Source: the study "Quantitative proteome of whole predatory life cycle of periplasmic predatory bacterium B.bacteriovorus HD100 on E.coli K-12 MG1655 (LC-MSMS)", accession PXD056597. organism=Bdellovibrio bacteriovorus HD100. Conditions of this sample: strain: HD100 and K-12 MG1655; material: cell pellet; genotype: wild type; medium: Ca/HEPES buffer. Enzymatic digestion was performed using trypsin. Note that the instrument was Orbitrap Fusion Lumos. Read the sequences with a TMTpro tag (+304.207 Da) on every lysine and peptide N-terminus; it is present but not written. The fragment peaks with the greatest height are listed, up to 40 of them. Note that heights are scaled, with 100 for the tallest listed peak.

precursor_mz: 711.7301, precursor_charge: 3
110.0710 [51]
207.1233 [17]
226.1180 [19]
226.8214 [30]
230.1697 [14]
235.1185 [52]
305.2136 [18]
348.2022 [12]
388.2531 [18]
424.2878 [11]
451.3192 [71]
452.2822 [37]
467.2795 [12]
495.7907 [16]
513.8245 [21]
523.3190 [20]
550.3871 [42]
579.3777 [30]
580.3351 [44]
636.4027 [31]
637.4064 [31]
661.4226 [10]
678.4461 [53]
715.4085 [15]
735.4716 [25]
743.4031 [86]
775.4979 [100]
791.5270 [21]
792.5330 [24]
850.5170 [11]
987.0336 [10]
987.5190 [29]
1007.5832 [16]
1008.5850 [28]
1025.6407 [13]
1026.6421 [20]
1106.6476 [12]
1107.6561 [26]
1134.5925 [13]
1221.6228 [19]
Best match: FQYPFFSHPQVK
ID confidence: almost certain
Molecular formula: C92[13C]14H151N19[15N]4O23 | Theoretical neutral mass: 2132.1704 Da | Error: -0.9 ppm | Intensity explained: 63% | Cleavages seen: 10 of 11 | Protein's organism: Bdellovibrio bacteriovorus | Order not fixed by the main ion series: P4-F5
Peak labels: 110.0710: Imm-H; 207.1233: internal HP-CO; 226.1180: internal PQ; 235.1185: internal HP; 305.2136: tag ion; 388.2531: y4^2+; 424.2878: a1; 451.3192: y1; 452.2822: b1; 550.3871: y2; 580.3351: b2; 661.4226: y3-NH3; 678.4461: y3; 715.4085: a3; 743.4031: b3; 775.4979: y4; 987.5190: b5; 1134.5925: b6; 1221.6228: b7
Probably co-isolated: FALVNTGVPHLVQK, charge 3, m/z 711.10; its peaks: 523.3190: b2; 579.3777: y2; 636.4027: b3; 735.4716: b4; 791.5270: y4; 1007.5832: b7; 1025.6407: y6; 1106.6476: b8